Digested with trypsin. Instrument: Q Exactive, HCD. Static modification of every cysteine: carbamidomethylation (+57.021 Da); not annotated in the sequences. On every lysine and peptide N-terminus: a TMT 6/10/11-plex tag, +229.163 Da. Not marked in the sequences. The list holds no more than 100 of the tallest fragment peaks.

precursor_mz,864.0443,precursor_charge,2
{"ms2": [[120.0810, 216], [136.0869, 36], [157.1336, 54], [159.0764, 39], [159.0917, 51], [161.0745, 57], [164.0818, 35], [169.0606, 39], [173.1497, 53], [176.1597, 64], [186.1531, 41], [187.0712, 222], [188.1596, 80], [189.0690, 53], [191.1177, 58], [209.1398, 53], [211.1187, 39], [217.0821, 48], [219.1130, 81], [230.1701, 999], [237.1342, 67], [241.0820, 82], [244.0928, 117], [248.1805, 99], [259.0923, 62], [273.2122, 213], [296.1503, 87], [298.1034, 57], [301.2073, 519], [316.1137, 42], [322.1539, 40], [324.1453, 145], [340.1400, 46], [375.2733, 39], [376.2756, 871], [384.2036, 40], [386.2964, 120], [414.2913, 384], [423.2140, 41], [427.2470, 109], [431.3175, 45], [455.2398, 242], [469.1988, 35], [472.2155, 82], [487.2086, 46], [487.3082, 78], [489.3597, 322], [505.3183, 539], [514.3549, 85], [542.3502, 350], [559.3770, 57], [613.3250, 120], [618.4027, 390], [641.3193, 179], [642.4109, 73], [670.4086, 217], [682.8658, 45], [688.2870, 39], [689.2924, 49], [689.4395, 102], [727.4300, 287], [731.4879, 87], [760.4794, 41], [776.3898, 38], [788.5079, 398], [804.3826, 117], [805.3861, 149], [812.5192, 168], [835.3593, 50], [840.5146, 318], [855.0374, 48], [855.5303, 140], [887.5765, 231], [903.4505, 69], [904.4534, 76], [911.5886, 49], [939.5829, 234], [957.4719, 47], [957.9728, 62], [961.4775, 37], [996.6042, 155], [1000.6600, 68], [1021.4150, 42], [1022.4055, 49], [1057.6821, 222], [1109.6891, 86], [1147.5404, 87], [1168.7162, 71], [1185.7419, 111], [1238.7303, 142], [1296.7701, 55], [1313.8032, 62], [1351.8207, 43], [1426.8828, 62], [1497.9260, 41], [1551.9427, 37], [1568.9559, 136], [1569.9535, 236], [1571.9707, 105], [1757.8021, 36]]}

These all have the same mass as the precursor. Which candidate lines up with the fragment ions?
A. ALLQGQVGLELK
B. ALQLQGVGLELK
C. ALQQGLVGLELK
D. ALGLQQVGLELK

C
b and y ion matches: 16 for A, 18 for B, 22 for C and 16 for D.

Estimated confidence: high
Peak identities: cleaved tag 230.1701, y1 376.2756, b1 301.2073, y5 788.5079, y3 618.4027, b2 414.2913, b3 542.3502, y2 489.3597, b6 840.5146, b5 727.4300, b7 939.5829, y6 887.5765, y8 1057.6821, b4 670.4086, a1 273.2122, a6 812.5192, b8 996.6042, b10 1238.7303, precursor-NH3 2+ 855.5303, a2 386.2964, y9 1185.7419, y4 731.4879, b9 1109.6891, a3 514.3549, a4 642.4109, y9-NH3 1168.7162, y7 1000.6600, y10 1313.8032, y11 1426.8828, y10-NH3 1296.7701, a7 911.5886, precursor-H2O 2+ 855.0374, b11 1351.8207